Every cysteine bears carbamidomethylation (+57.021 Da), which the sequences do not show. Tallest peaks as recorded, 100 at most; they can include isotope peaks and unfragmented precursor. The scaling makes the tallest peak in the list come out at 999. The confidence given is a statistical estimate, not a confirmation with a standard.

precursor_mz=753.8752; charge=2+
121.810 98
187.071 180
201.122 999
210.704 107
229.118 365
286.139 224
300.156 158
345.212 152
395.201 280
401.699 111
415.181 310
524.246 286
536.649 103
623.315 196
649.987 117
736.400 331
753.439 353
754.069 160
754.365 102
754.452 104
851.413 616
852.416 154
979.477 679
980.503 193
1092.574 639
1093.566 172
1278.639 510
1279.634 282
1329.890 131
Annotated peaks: 201.12 a2; 979.48 y8; 1092.57 y9; 851.41 y7; 1278.64 y11; 229.12 b2; 736.40 y6; 415.18 b4; 524.25 y4; 1279.63 y11 13C; 395.20 y3; 286.14 b3; 623.32 y5; 187.07 GE internal; 300.16 IGE internal; 852.42 y7 13C
Putative peptide: DIGELQDLVEGYR
Estimated probability: 99%
Modifications: none | Calculated monoisotopic mass: 1505.7362 Da | Mass error: -0.2 ppm | Matched intensity: 77% | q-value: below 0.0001 | Source protein: PH domain-containing protein (tbc-2, Q23419) | Residues: 454-466 | Taxon: Caenorhabditis elegans | Residues whose order the peaks leave open: D1-I2, G11-R13

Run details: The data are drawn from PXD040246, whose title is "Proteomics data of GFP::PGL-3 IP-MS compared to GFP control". The sample comes from Caenorhabditis elegans. The sample: material: embryos; treatment: heat stress (26 °C); extract: GFP-Trap immunoprecipitation. Peptides were generated by digestion with trypsin. Setup: Orbitrap Exploris 480, HCD.